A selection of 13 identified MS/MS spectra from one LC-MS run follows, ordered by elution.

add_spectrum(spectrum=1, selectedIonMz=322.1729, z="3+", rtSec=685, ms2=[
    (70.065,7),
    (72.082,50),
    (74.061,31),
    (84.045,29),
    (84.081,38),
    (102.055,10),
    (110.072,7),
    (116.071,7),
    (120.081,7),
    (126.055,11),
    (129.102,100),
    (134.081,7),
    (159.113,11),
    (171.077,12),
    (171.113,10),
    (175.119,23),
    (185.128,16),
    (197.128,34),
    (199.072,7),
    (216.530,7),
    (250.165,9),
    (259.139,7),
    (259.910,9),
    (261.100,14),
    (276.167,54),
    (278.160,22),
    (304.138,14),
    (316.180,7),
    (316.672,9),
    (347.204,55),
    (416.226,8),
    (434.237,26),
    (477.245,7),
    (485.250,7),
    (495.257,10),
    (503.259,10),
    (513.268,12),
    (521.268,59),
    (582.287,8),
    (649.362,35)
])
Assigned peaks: imm(V) (72.08), imm(T) (74.06), imm(E-H2O) (84.05), imm(K-NH3) (84.08), a1 (102.06), y1 (175.12), b2-H2O (199.07), y2-NH3 (259.14), y2 (276.17), y6-H2O^2+ (316.18), y6-NH3^2+ (316.67), y3 (347.20), y4-H2O (416.23), y4 (434.24), y5-H2O (503.26), b5-H2O (513.27), y5 (521.27), y6 (649.36)
Possible identities: {"ESVKSSATR": "99%"}
Calculated mass: 963.4985 Da
Matched intensity: 58%
Protein match: Putative ATP-dependent RNA helicase DHX57 (DHX57, Q6P158)
Species: Homo sapiens

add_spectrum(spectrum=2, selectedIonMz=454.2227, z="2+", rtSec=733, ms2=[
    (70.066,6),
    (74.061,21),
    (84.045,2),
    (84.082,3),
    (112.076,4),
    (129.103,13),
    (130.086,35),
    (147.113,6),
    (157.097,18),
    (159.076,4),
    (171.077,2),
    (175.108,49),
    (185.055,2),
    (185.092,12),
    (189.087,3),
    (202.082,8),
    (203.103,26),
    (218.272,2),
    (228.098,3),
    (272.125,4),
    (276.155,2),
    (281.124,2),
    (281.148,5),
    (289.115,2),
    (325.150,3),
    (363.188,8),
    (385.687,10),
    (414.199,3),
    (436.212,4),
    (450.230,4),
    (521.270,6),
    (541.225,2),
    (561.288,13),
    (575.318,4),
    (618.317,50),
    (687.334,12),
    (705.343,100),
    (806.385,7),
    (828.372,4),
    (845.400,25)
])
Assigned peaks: imm(P) (70.07), a1 (74.06), imm(E-H2O) (84.05), imm(K-NH3) (84.08), y1-H2O (129.10), y1-NH3 (130.09), y1 (147.11), int(TS-H2O) (171.08), a2 (175.11), b2-H2O (185.09), int(TS) (189.09), b2 (203.10), b3-H2O (272.13), y2 (276.16), y5^2+ (281.15), y3 (363.19), y5 (561.29), y6 (618.32), y7-H2O (687.33), y7 (705.34), y8 (806.39)
Possible identities: {"TTSGPTSEK": "99%"}
Calculated mass: 906.4294 Da
Matched intensity: 77%
Protein match: Mitogen-activated protein kinase kinase kinase 7 (MAP3K7, O43318)
Species: Homo sapiens

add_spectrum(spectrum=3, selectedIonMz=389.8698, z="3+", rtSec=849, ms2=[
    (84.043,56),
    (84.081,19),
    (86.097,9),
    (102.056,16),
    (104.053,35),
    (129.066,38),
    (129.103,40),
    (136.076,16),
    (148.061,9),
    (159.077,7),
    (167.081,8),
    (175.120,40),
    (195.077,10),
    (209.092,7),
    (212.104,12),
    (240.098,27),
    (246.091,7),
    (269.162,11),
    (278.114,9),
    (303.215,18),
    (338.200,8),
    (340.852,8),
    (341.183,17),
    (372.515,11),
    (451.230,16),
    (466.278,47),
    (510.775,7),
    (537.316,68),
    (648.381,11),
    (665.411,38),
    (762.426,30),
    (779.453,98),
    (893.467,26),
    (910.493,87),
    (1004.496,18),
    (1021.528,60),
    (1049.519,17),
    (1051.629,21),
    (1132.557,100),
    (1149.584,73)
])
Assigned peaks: imm(K-NH3) (84.08), a1 (102.06), imm(M) (104.05), imm(Y) (136.08), y1 (175.12), b2-H2O (240.10), int(MN) (246.09), y4^2+ (269.16), y2 (303.22), y3 (466.28), y4 (537.32), y5-NH3 (648.38), y5 (665.41), y6-NH3 (762.43), y6 (779.45), y7-NH3 (893.47), y7 (910.49), y8-NH3 (1021.53)
Possible identities: {"EQMNKAYKR": "99%"}
Calculated mass: 1166.5866 Da
Matched intensity: 57%
Protein match: Mitochondrial 2-oxoglutarate/malate carrier protein (SLC25A11, Q02978)
Species: Homo sapiens

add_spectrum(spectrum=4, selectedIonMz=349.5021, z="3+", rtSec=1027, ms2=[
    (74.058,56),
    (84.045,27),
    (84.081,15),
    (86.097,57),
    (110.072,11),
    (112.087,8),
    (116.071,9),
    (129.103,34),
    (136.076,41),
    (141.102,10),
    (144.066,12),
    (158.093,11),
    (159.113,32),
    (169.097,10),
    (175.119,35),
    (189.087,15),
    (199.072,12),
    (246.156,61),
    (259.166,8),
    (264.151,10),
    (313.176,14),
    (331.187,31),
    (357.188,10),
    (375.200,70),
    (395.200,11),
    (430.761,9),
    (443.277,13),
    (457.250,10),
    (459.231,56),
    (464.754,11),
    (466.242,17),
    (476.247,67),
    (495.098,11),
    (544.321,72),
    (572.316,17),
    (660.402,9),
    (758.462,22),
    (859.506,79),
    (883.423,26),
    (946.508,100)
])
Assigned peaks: imm(K-NH3) (84.08), imm(R-NH3) (112.09), imm(Y) (136.08), y1-NH3 (158.09), y1 (175.12), y3 (395.20), y4 (466.24), y8 (883.42)
Possible identities: {"YSSDKAYGR": "90%"}
Calculated mass: 1045.4829 Da
Matched intensity: 14%
Protein match: Ubiquitin carboxyl-terminal hydrolase 36 (USP36, Q9P275)
Species: Homo sapiens
Probably mixed in: TSRNITEAR, charge 3, m/z 349.86; its peaks: b2 (189.09), y2 (246.16), y3 (375.20), b4 (459.23), y4 (476.25), b5 (572.32), y8 (946.51)

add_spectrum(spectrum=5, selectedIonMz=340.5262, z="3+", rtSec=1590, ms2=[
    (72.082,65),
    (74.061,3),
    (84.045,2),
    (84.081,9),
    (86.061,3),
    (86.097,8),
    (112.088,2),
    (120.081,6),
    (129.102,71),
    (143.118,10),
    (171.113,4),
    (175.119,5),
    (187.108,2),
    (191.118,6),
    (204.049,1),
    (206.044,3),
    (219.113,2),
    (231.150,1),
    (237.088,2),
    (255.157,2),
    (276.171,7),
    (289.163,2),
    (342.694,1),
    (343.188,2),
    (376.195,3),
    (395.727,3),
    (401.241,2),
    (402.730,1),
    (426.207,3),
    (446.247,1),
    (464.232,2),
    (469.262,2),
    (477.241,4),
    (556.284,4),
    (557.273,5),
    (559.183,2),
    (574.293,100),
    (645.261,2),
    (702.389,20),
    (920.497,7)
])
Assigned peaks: imm(V) (72.08), imm(T) (74.06), imm(K-NH3) (84.08), imm(R-NH3) (112.09), imm(F) (120.08), a2 (143.12), b2 (171.11), y1 (175.12), int(AF-CO) (191.12), int(AF) (219.11), int(FK) (276.17), y2 (289.16), y6-H2O^2+ (342.69), y6-NH3^2+ (343.19), y3 (376.20), y4 (477.24), y5-H2O (556.28), y5-NH3 (557.27), y5 (574.29), y6 (702.39), y8 (920.50)
Possible identities: {"VAFKPTSNR": "99%"}
Calculated mass: 1018.5560 Da
Matched intensity: 70%
Protein match: Epidermal growth factor receptor kinase substrate 8 (EPS8, Q12929)
Species: Homo sapiens

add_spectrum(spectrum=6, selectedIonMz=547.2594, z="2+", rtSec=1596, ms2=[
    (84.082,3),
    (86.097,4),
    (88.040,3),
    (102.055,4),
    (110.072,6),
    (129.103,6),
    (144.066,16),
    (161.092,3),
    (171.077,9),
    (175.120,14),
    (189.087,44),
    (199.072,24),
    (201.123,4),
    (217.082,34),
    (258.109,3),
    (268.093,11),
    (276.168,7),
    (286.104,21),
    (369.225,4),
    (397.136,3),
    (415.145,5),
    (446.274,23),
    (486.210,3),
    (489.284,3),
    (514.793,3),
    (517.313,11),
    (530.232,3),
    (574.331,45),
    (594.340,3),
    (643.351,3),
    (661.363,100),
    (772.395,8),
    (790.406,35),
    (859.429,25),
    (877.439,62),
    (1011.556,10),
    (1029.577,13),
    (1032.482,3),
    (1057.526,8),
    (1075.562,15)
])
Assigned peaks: imm(L/I) (86.10), a1 (88.04), imm(E) (102.06), y1 (175.12), a2 (189.09), b2-H2O (199.07), b2 (217.08), y2 (276.17), b3-H2O (286.10), b4-H2O (415.15), y4 (446.27), y5 (517.31), y6 (574.33), y7-H2O (643.35), y7 (661.36), y8-H2O (772.40), y8 (790.41), y9-H2O (859.43), y9 (877.44)
Possible identities: {"DTSESGAGLTR": "99%"}
Calculated mass: 1092.5047 Da
Matched intensity: 78%
Protein match: Melanoma-associated antigen D2 (MAGED2, Q9UNF1)
Species: Homo sapiens

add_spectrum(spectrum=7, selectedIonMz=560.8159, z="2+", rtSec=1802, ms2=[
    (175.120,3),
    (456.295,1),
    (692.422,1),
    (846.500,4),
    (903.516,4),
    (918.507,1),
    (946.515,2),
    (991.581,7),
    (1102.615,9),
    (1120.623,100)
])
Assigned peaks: y1 (175.12), y4 (456.30), y6-NH3 (692.42), y8-NH3 (846.50), y9-NH3 (903.52), b10 (946.52), y10 (991.58), precursor (1120.62)
Possible identities: {"EAGPGPRPLAR": "90%"}
Calculated mass: 1119.6149 Da
Matched intensity: 93%
Protein match: DNA mismatch repair protein Msh6 (MSH6, P52701)
Species: Homo sapiens

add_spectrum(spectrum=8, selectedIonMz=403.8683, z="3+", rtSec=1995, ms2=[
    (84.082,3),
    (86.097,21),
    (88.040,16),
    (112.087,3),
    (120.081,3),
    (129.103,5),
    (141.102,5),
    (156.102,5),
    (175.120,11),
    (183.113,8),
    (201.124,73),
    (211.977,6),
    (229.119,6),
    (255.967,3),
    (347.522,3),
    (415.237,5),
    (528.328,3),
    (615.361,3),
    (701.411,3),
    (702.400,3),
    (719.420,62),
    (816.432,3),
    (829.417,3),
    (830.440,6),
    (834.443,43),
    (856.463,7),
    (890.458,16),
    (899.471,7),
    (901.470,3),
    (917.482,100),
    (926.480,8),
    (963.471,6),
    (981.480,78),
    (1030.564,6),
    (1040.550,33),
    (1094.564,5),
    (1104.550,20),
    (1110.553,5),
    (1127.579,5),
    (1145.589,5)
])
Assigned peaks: imm(L/I) (86.10), a1 (88.04), imm(R-NH3) (112.09), y1 (175.12), a2 (201.12), b2 (229.12), y3-NH3 (415.24), y4-NH3 (528.33), y5-NH3 (615.36), y6-H2O (701.41), y6 (719.42), y7-H2O (816.43), y7 (834.44), y8-CH4SO (917.48), y8-H2O (963.47), y8 (981.48), y9-CH4SO (1030.56), y9 (1094.56)
Possible identities: {"DIM(ox)DSSLTRR": "99%"}
Calculated mass: 1208.5819 Da
Matched intensity: 73%
Protein match: Farnesyl pyrophosphate synthase (FDPS, P14324)
Species: Homo sapiens

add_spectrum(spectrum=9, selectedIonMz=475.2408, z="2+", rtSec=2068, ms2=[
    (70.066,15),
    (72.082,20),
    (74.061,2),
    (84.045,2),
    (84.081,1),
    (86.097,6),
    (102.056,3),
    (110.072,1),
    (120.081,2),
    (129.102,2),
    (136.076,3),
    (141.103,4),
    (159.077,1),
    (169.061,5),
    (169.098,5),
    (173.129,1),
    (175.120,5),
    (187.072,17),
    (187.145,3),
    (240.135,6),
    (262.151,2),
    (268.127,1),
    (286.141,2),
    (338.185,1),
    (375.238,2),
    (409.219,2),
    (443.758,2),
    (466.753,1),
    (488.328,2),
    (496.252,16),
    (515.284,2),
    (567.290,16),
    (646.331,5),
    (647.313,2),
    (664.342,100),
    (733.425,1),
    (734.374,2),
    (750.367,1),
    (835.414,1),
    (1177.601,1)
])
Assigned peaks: imm(P) (70.07), imm(V) (72.08), imm(E-H2O) (84.05), a1 (102.06), imm(Y) (136.08), int(PA-CO) (141.10), a2 (159.08), b2-H2O (169.06), int(PA) (169.10), y1 (175.12), b2 (187.07), b3-H2O (268.13), b3 (286.14), y2 (338.19), y3 (409.22), y4 (496.25), y5 (567.29), y6-H2O (646.33), y6-NH3 (647.31), y6 (664.34)
Possible identities: {"EGVPASAYR": "99%"}
Calculated mass: 948.4665 Da
Matched intensity: 84%
Protein match: Spermatogenesis-associated protein 2-like protein (SPATA2L, Q8IUW3)
Species: Homo sapiens

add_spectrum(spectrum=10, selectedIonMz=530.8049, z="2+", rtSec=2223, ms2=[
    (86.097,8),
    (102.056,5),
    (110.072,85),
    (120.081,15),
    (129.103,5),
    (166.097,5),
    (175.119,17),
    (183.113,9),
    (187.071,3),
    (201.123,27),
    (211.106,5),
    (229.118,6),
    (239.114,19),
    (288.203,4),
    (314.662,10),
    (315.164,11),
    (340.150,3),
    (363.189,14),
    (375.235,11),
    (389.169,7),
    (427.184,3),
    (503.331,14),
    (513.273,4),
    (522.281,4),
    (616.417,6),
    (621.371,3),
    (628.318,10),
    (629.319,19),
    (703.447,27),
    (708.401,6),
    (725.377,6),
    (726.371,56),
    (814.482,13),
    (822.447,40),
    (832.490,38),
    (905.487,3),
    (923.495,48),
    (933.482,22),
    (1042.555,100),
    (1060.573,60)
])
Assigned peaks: imm(L/I) (86.10), a1 (102.06), y1 (175.12), a2 (201.12), b2-H2O (211.11), b2 (229.12), y2 (288.20), b3-H2O (340.15), y3 (375.24), b4-H2O (427.18), y4 (503.33), y5 (616.42), y6 (703.45), y7-H2O (814.48), y7 (832.49)
Possible identities: {"EVESLKSIR": "99%"}
Calculated mass: 1059.5924 Da
Matched intensity: 25%
Probably mixed in: HTNSYGIIR, charge 2, m/z 530.78; its peaks: b2 (239.11), y5 (621.37), y6 (708.40), y7 (822.45), y8 (923.50)

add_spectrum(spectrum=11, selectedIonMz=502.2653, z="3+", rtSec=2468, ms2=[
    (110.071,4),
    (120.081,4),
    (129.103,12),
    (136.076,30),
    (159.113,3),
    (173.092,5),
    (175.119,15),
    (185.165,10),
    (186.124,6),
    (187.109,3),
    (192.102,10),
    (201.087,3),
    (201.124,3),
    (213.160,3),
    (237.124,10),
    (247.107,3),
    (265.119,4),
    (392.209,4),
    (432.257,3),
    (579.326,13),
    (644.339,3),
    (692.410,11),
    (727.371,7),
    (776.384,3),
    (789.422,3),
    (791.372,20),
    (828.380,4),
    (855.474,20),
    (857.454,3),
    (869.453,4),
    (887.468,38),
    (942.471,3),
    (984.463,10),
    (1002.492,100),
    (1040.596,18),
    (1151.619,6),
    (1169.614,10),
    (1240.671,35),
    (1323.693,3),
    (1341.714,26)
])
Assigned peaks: imm(F) (120.08), imm(Y) (136.08), int(TA) (173.09), y1 (175.12), int(GK) (186.12), int(AE) (201.09), a2 (237.12), b2-H2O (247.11), b2 (265.12), y3 (432.26), y4 (579.33), y5 (692.41), y6 (855.47), y8 (1040.60), y9-H2O (1151.62), y10 (1240.67), y11 (1341.71)
Possible identities: {"YTAEGKYIFKER": "99%"}
Calculated mass: 1503.7722 Da
Matched intensity: 45%
Protein match: Activating signal cointegrator 1 complex subunit 1 (ASCC1, Q8N9N2)
Species: Homo sapiens

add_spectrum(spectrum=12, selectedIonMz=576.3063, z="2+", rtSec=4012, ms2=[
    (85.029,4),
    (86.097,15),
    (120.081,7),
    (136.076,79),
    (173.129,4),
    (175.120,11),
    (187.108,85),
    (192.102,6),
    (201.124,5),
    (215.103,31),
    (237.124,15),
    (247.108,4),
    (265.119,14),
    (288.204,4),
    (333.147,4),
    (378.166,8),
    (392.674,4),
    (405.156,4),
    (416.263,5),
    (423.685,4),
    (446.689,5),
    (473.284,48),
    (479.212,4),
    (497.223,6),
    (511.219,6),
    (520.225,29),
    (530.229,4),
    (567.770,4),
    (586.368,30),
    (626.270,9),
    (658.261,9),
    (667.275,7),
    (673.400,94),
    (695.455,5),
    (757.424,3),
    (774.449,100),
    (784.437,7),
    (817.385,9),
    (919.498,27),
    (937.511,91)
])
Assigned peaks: imm(L/I) (86.10), imm(Y) (136.08), int(SL-CO) (173.13), y1 (175.12), a2 (187.11), int(SL) (201.12), b2 (215.10), int(YT-CO) (237.12), int(YT-H2O) (247.11), int(YT) (265.12), y2 (288.20), b3 (378.17), y3 (416.26), y4 (473.28), b4 (479.21), y5 (586.37), y6 (673.40), y7-NH3 (757.42), y7 (774.45), y8-H2O (919.50), y8 (937.51)
Possible identities: {"DVYTSLGQLR": "99%"}
Calculated mass: 1150.5982 Da
Matched intensity: 84%
Protein match: Carboxy-terminal domain RNA polymerase II polypeptide A small phosphatase 2 (CTDSP2, O14595)
Species: Homo sapiens

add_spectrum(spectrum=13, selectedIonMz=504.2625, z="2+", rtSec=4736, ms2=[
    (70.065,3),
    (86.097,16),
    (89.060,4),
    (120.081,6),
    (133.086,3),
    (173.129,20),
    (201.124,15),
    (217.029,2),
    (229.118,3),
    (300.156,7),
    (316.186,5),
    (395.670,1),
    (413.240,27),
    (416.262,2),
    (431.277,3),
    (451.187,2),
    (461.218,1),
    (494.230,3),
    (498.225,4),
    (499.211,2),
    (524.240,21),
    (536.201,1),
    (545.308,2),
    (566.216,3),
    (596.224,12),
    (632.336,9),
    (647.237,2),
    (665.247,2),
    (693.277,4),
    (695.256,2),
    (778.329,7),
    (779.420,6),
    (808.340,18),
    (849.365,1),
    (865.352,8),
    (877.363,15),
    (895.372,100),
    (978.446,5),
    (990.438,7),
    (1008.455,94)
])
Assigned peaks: imm(L/I) (86.10), imm(F) (120.08), a2 (201.12), b2 (229.12), y4 (416.26), y5 (545.31), y6 (632.34)
Possible identities: {"DLFSEALGR": "90%"}
Calculated mass: 1006.5084 Da
Matched intensity: 12%
Protein match: GH3 domain-containing protein (GHDC, Q8N2G8)
Species: Homo sapiens

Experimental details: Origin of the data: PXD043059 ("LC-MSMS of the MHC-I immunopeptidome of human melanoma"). Source species: Homo sapiens. Conditions of this sample: extract: MHC class I immunoprecipitated peptides. The experiment did not involve protease digestion of the sample. Run on orbitrap.